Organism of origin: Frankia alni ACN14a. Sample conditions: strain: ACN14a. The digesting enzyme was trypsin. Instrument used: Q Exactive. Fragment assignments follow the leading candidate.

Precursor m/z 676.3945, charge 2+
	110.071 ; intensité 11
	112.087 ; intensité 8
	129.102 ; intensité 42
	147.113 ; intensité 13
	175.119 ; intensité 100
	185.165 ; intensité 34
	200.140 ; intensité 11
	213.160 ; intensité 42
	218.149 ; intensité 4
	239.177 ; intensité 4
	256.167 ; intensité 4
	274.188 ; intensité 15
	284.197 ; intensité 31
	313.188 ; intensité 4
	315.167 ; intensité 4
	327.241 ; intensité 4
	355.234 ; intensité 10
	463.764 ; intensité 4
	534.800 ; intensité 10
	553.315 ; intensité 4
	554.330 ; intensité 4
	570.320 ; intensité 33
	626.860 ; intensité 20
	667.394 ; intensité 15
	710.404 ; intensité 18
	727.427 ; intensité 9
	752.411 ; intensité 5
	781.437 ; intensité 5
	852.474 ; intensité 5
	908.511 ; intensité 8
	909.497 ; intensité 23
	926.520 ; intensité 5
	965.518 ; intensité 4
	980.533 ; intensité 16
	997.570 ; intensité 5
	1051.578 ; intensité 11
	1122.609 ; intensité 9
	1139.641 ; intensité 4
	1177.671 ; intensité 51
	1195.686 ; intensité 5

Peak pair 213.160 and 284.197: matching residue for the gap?
It works out to 71.037, which fits alanine (A) (residue mass 71.037).

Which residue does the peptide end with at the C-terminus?
R, that is, arginine.

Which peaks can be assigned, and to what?
y1+ +R 175.12
y6+ 727.43
y9+ +GAA 926.52
y9++ 463.76
y11++ +AA 534.80
y12+ +A 1139.64
y12++ 570.32
y13++ +L 626.86
b2+ +VL 213.16
b3+ +A 284.20
b4+ +A 355.23
b7+ +AGA 554.33
b13+ 1177.67
y7-NH3+ 781.44
y8-NH3+ 852.47
y9-H2O+ 908.51
y9-NH3+ 909.50
y10-NH3+ 980.53
y12-NH3+ 1122.61
a2+ 185.17
a4+ 327.24
precursor-H2O++ 667.39
internal LAA 256.17
internal PARLD 553.32
imm(R-NH3) 112.09

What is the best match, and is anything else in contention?
VLAAAGAAPARLDR
Reliability: 0.99

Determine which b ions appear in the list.
b2, b3, b4, b7 and b13.

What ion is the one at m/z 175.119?
m/z 175.119 is assigned as y1+, that is, the last residue (R), charge 1+.

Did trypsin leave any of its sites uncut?
missed=1; after R11.